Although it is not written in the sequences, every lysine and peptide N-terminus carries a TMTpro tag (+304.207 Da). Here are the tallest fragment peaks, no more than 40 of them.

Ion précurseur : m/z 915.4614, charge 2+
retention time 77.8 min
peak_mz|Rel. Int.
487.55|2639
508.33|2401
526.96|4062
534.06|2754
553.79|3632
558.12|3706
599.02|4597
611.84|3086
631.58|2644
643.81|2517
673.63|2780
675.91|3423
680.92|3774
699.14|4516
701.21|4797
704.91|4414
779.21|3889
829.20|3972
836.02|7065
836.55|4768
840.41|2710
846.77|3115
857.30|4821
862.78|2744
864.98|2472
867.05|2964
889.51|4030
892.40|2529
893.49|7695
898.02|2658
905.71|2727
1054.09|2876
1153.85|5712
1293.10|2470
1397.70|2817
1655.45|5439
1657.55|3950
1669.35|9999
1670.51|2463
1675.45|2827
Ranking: {"QTEINYTLSGEDR": "90%"}
Molecular formula: C71[13C]7H125N19[15N]2O29
Calculated monoisotopic mass: 1828.9128 Da
Precursor mass error: -2.5 ppm
Cleavages seen: 5 of 12
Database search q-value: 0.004
Observed mass: 1828.908 Da
Order not shown by the fragments: E3-I4, N5-T7, L8-D12
Peak labels:
534.06,b2
675.91,y6
699.14,y12++
1054.09,y9
1655.45,b12

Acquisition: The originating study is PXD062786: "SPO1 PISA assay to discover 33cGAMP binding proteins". The analysed material came from Bacillus phage SPO1. Experimental condition: material: phage-infected cell lysate; extract: soluble protein after heat treatment (PISA); multiplexed conditions: buffer control, 3′3′-cGAMP 200 µM, 3′3′-cGG 200 µM; heat gradient 48–58 °C. Enzyme used for proteolysis: trypsin. The mass spectrometer used was Orbitrap Eclipse, with CID as the fragmentation method. Fragment m/z values are accurate only to about 0.5.